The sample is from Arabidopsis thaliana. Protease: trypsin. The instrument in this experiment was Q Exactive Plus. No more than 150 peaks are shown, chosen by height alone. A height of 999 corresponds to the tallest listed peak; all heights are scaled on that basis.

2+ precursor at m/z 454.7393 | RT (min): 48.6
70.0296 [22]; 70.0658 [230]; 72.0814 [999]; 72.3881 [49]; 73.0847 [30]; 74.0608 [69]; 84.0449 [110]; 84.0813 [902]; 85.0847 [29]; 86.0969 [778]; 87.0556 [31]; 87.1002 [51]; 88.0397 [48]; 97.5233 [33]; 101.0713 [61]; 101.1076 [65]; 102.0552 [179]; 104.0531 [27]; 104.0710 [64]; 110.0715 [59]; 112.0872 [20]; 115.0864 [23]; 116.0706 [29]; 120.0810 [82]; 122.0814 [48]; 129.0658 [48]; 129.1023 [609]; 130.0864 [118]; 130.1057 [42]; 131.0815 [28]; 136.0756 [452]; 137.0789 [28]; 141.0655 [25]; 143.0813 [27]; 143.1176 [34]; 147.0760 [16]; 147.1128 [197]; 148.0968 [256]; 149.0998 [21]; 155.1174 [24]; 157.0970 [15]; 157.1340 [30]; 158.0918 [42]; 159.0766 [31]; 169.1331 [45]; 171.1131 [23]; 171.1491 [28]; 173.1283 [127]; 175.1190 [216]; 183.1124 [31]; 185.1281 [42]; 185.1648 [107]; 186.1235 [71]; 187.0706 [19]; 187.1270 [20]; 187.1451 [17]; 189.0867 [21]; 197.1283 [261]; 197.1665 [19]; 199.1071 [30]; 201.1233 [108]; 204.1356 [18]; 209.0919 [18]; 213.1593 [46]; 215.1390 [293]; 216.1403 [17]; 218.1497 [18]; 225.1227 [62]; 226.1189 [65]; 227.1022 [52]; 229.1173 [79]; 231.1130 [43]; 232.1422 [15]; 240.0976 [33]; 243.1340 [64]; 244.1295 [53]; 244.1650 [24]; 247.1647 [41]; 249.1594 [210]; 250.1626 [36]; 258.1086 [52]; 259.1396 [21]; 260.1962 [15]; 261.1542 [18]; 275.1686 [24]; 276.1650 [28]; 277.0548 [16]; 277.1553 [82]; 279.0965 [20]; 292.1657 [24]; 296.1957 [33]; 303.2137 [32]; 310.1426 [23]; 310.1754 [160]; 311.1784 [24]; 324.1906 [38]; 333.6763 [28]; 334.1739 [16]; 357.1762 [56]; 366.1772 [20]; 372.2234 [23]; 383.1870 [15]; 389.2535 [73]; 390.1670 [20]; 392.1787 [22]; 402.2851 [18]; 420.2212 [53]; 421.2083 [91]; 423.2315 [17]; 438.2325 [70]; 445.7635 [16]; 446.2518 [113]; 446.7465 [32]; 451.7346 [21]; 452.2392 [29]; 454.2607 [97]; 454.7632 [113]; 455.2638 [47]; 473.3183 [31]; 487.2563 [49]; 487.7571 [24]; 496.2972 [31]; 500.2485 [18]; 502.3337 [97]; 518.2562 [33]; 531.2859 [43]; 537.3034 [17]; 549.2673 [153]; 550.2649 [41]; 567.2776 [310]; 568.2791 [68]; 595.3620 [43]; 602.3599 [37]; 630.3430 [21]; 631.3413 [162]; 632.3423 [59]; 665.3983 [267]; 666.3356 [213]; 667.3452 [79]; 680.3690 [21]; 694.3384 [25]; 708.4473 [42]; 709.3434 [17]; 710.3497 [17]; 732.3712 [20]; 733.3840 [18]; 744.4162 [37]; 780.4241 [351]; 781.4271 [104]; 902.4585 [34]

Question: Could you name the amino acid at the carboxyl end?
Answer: That is lysine (K).

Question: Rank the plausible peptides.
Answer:
1. ELVEQYK - 98%

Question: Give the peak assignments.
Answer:
- immonium V, 72.0814
- immonium V iso1, 73.0847
- immonium E-H2O, 84.0449
- immonium K-NH3, 84.0813
- immonium K-NH3 iso1, 85.0847
- immonium L/I, 86.0969
- immonium L/I iso1, 87.1002
- immonium Q, 101.0713
- immonium K, 101.1076
- a1, 102.0552
- y1-H2O, 129.1023
- y1-NH3, 130.0864
- y1-H2O iso1, 130.1057
- immonium Y, 136.0756
- immonium Y iso1, 137.0789
- y1, 147.1128
- a2, 215.1390
- a2 iso1, 216.1403
- b2-H2O, 225.1227
- b2, 243.1340
- y2-H2O, 292.1657
- y2, 310.1754
- y2 iso1, 311.1784
- b3-H2O, 324.1906
- y5(2+), 333.6763
- internal VEQ, 357.1762
- y3-H2O, 420.2212
- y3-NH3, 421.2083
- y3, 438.2325
- y4-H2O, 549.2673
- y4, 567.2776
- y4 iso1, 568.2791

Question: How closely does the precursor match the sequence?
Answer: Using the theoretical m/z of 454.7398, one obtains an error of -1.2 ppm.